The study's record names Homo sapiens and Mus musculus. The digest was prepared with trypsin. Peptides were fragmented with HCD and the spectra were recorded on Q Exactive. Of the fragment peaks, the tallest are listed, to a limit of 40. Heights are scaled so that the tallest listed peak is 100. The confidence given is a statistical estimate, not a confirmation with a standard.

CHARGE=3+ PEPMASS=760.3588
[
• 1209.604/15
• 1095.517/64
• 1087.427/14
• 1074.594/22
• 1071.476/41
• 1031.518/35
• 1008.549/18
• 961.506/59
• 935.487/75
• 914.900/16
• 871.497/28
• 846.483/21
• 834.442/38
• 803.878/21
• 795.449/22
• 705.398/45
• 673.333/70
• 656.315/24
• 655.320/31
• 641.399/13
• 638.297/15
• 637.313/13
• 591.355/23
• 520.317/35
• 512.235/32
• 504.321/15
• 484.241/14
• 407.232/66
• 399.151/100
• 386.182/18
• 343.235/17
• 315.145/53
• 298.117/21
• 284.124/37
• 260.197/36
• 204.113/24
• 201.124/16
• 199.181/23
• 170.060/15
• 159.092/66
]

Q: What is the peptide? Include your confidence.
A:
  WQASSLPADDLC(+57.02)TENAIM(+15.99)LK 99%

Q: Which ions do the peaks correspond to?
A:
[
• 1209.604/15 unassigned
• 1095.517/64 y9
• 1087.427/14 unassigned
• 1074.594/22 unassigned
• 1071.476/41 b10
• 1031.518/35 y9-CH4SO
• 1008.549/18 unassigned
• 961.506/59 unassigned
• 935.487/75 y8
• 914.900/16 unassigned
• 871.497/28 unassigned
• 846.483/21 unassigned
• 834.442/38 y7
• 803.878/21 y14 2+
• 795.449/22 unassigned
• 705.398/45 y6
• 673.333/70 b6
• 656.315/24 unassigned
• 655.320/31 b6-H2O
• 641.399/13 y6-CH4SO
• 638.297/15 unassigned
• 637.313/13 unassigned
• 591.355/23 y5
• 520.317/35 y4
• 512.235/32 PADDL internal
• 504.321/15 unassigned
• 484.241/14 unassigned
• 407.232/66 y3
• 399.151/100 PADD internal
• 386.182/18 b3
• 343.235/17 y3-CH4SO
• 315.145/53 b2
• 298.117/21 b2-NH3
• 284.124/37 PAD internal
• 260.197/36 y2
• 204.113/24 unassigned
• 201.124/16 SL internal
• 199.181/23 unassigned
• 170.060/15 unassigned
• 159.092/66 Imm-W
]

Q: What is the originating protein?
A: Cytoplasmic dynein 1 heavy chain 1 (DYNC1H1, Q14204, Homo sapiens), residues 3562 to 3581 (shared; other genes: 1).